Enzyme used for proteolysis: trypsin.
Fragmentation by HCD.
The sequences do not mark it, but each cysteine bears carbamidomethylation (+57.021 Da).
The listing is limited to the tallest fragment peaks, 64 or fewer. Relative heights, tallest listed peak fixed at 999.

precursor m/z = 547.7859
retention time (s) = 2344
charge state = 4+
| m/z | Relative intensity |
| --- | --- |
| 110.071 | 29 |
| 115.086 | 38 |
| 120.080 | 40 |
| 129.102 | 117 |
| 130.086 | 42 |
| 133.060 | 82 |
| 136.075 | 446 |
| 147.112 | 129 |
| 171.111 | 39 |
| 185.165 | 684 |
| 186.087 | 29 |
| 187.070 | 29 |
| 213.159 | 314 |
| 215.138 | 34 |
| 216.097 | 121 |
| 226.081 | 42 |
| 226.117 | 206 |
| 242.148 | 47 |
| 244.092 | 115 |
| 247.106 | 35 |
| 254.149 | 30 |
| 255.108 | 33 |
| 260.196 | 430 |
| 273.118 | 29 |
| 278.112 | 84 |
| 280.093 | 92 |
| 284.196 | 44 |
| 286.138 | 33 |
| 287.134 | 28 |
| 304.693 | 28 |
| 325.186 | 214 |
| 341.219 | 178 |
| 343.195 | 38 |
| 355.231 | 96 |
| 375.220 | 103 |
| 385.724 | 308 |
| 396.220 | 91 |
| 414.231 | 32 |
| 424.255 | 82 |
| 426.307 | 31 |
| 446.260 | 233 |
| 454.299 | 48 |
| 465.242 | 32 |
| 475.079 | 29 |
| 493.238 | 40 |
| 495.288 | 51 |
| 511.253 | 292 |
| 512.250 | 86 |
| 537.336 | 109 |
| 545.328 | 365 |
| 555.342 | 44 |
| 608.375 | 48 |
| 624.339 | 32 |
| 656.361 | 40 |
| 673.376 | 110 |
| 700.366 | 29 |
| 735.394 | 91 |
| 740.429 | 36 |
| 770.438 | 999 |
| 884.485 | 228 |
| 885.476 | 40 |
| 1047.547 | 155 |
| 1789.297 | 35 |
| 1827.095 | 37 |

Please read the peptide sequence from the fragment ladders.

At charge 4+, a precursor m/z of 547.7859 gives a neutral mass of 2187.114 Da.

y ions in order from the C-terminus, measured from water plus a proton (19.018):
y1 147.112: +128.094 = K
y2 260.196: +113.084 = L/I
y3 375.220: +115.024 = D
y4 446.260: +71.040 = A
y5 545.328: +99.068 = V
y6 673.376: +128.048 = Q
y7 770.438: +97.062 = P
y8 884.485: +114.047 = N
y9 1047.547: +163.062 = Y
The gap from the last y ion to the whole peptide (MH+) is 1140.57, which corresponds to a gap, not read here

The b ions, taken from the N-terminus, build up from a proton (1.007):
b2 213.159: +212.152 = a gap that fits L/I + V (order open)
b3 284.196: +71.037 = A
b4 341.219: +57.023 = G
b5 454.299: +113.080 = L/I
b6 555.342: +101.043 = T
b8 740.429: +185.087 = a gap that fits A + N, or G + Q (order open)

From b 740.429, y 1047.547 and the neutral mass: 401.15 = a gap, not read here

Partial sequence: {212.152}AGLT{185.087}{401.15}YNPQVADLK. L is written for L/I.

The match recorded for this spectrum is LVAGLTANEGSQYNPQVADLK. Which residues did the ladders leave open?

212.152: LV, 212.152 by calculation
185.087: AN, 185.080 by calculation
401.15: EGSQ, 401.155 by calculation
The peptide's calculated mass is 2187.117 Da.

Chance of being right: 99%
Ion assignments:
- 129.102: y1-H2O
- 130.086: y1-NH3
- 136.075: Imm-Y
- 147.112: y1
- 171.111: int(VA)
- 185.165: a2
- 186.087: int(AN)
- 187.070: int(EG)
- 213.159: b2
- 215.138: int(LT)
- 216.097: int(SQ)
- 226.081: int(NE-H2O)
- 226.117: int(PQ)
- 242.148: int(AGL)
- 244.092: int(NE)
- 255.108: int(GSQ-H2O)
- 260.196: y2
- 273.118: int(GSQ)
- 278.112: int(YN)
- 284.196: b3
- 286.138: int(VAD)
- 287.134: int(TAN)
- 325.186: int(PQV)
- 341.219: b4
- 343.195: int(AGLT)
- 375.220: y3
- 385.724: y7++
- 396.220: int(PQVA)
- 426.307: a5
- 446.260: y4
- 454.299: b5
- 511.253: int(PQVAD)
- 537.336: b6-H2O
- 545.328: y5
- 555.342: b6
- 608.375: b7-H2O
- 656.361: y6-NH3
- 673.376: y6
- 740.429: b8
- 770.438: y7
- 884.485: y8
- 1047.547: y9